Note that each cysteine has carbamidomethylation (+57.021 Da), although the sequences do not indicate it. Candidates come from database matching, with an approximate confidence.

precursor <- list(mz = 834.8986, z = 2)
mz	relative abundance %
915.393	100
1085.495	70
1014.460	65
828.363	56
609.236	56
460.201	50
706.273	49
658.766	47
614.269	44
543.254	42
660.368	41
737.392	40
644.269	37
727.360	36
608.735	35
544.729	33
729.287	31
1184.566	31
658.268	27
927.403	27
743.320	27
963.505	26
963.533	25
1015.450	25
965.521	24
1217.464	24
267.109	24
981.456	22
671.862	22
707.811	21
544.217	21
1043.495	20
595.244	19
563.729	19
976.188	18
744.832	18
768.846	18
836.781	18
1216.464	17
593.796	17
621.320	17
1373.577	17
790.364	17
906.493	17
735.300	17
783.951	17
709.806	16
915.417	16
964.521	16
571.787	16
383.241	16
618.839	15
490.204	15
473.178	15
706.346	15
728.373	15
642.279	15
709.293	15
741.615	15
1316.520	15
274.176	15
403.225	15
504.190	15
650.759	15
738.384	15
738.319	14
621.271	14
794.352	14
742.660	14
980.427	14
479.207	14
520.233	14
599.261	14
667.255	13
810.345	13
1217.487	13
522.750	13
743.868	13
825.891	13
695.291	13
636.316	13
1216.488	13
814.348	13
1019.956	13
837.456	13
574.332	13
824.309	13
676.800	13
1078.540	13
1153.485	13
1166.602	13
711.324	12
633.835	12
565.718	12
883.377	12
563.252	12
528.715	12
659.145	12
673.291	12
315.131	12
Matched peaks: 403.23 -> y3 +EVR; 660.37 -> y6 +SGL; 906.49 -> y8 +FV; 963.53 -> y9 +G; 1078.54 -> y10 +D; 460.20 -> b4; 706.27 -> b6 +MD; 1153.49 -> b11; 825.89 -> prec-18^2+
Match: TDKDMDGFVSGLEVR (prob. 0.90)
Modifications: none; Chemical formula: C70H113N19O26S; Explained intensity: 11%; Cleavages seen: 7 of 14; From protein: Epidermal growth factor receptor substrate 15 (EPS15, P42566); Organism: Homo sapiens

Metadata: The sample was obtained from Homo sapiens. Protease: trypsin. Note that the instrument was autoflex.